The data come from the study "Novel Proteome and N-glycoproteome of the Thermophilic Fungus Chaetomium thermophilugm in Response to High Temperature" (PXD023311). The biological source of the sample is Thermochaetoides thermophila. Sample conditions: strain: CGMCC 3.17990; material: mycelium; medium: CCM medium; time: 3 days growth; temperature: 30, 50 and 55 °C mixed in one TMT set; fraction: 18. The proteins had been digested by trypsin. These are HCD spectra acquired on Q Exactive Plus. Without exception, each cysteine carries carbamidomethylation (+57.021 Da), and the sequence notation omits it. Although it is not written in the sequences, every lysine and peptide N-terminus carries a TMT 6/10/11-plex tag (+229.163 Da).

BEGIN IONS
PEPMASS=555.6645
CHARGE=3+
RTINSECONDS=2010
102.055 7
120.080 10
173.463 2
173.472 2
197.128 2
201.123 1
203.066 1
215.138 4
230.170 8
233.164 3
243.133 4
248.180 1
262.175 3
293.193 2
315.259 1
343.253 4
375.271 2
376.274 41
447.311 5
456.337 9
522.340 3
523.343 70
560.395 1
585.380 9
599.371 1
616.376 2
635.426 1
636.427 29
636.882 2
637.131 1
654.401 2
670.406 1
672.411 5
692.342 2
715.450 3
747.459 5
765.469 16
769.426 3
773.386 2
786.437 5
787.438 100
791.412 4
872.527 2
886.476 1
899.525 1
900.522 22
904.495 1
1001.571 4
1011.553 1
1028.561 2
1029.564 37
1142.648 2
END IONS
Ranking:
1. LLESDIELFK, 99%
PTMs: only the fixed ones; Theoretical neutral mass: 1663.9802 Da; Precursor error: -5.1 ppm; Bonds covered: 9 of 9; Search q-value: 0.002; Protein: Dipeptidyl peptidase 3 (CTHT_0009590, G0S0D1); Position in protein: 424-433; Taxon: Chaetomium thermophilum; Precursor neutral mass: 1663.972 Da; Cleavage: one end was not made by the enzyme
Peak annotations: y1 at 376.274 | y2 at 523.343 | y2^2+ at 262.175 | y3 at 636.427 | y4 at 765.469 | b1 at 343.253 | b2 at 456.337 | b3 at 585.380 | b4 at 672.411 | b5 at 787.438 | b6 at 900.522 | b7 at 1029.564 | b8 at 1142.648 | y4-18 at 747.459 | b4-18 at 654.401 | b5-18 at 769.426 | b7-18 at 1011.553 | a1 at 315.259 | a6 at 872.527 | a7 at 1001.571 | int SD at 203.066 | int LE-28 at 215.138 | int LE at 243.133 | E immonium at 102.055 | F immonium at 120.080 | intact tag at 230.170